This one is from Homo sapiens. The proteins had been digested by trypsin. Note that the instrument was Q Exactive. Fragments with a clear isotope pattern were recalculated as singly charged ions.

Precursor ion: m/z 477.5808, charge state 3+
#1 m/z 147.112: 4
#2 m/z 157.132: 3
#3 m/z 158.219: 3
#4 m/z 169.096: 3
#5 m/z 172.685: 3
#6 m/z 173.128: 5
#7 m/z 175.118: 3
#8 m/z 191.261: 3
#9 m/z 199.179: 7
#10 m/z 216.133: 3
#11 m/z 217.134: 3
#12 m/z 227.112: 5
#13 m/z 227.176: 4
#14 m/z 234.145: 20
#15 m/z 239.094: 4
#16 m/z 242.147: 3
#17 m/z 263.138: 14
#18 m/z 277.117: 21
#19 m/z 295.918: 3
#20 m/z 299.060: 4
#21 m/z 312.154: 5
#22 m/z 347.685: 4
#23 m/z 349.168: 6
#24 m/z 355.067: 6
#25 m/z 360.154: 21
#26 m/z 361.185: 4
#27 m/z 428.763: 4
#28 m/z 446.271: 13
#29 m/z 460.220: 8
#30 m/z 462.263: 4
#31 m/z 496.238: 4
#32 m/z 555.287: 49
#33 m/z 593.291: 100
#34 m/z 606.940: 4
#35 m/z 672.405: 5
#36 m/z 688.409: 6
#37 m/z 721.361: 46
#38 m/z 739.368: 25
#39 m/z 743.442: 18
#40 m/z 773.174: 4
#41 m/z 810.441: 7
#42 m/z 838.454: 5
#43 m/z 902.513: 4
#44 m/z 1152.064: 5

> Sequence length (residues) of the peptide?
Length: 13 residues.

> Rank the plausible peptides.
{"SRPVDPSVPFDSK": "high, 99%"}

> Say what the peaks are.
147.112 (y1); 216.133 (y2-H2O); 227.112 (b2-NH3); 234.145 (y2); 312.154 (int(PVD)); 349.168 (y3); 360.154 (int(PFD)); 361.185 (b7-H2O++); 496.238 (y4); 555.287 (b5); 593.291 (y5); 721.361 (b7-H2O); 739.368 (b7)

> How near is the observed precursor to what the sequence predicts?
The calculated m/z is 477.5807, so the error is +0.3 ppm.

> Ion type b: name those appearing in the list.
b5 and b7.

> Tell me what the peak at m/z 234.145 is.
That peak, m/z 234.145, is y2: the last 2 residues (SK), charge 1+.

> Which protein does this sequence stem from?
NADPH:adrenodoxin oxidoreductase, mitochondrial (FDXR, P22570), residues 364 to 376.